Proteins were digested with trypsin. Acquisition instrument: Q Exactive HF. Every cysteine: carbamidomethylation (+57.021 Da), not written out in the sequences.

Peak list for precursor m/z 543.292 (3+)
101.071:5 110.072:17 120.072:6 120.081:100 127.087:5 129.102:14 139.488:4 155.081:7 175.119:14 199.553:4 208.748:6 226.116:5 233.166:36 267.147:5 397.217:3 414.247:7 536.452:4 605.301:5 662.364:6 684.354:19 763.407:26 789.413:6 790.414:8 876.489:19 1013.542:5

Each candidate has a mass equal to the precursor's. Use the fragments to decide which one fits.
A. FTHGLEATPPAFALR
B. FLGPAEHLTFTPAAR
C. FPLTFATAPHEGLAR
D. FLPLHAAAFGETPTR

(B)

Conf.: 99%
Fragment matches: 120.081 immonium F | 233.166 a2 | 763.407 y7 | 876.489 y8 | 684.354 y13 2+ | 110.072 immonium H | 175.119 y1 | 414.247 y4 | 155.081 GP internal | 662.364 y6 | 1013.542 y9 | 127.087 GP-CO internal | 226.116 GPA internal | 397.217 b4-H2O